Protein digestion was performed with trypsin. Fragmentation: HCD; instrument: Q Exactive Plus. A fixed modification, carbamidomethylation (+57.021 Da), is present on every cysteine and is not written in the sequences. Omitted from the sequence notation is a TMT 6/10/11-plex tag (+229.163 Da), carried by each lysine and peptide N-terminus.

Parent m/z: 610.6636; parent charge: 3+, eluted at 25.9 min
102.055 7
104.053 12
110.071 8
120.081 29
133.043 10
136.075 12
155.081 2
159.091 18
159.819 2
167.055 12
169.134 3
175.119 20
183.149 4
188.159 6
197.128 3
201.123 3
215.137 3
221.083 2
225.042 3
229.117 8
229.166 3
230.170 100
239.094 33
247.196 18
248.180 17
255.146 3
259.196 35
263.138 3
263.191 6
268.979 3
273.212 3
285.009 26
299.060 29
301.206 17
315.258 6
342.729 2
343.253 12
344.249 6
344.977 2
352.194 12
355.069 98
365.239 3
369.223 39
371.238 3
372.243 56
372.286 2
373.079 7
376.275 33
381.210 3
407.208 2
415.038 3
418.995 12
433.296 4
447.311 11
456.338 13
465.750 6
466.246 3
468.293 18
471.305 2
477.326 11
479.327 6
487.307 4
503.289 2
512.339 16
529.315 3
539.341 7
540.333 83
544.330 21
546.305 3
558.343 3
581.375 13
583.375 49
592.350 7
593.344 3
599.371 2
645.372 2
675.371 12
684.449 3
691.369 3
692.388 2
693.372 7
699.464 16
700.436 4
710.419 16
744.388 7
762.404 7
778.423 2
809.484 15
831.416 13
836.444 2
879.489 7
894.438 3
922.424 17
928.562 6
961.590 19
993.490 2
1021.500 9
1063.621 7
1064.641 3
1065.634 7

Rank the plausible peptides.
GVTGMSCVVELVPPR - near certain, 99%

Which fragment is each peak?
175.12  y1
369.22  y3
468.29  y4
581.38  y5
710.42  y6
809.48  y7
487.31  b3
544.33  b4
675.37  b5
762.40  b6
922.42  b7
1021.50  b8
255.15  y2-NH3
352.19  y3-NH3
744.39  b6-H2O
259.20  a1
894.44  a7
102.06  immonium E
104.05  immonium M
133.04  immonium C(cam)
230.17  whole tag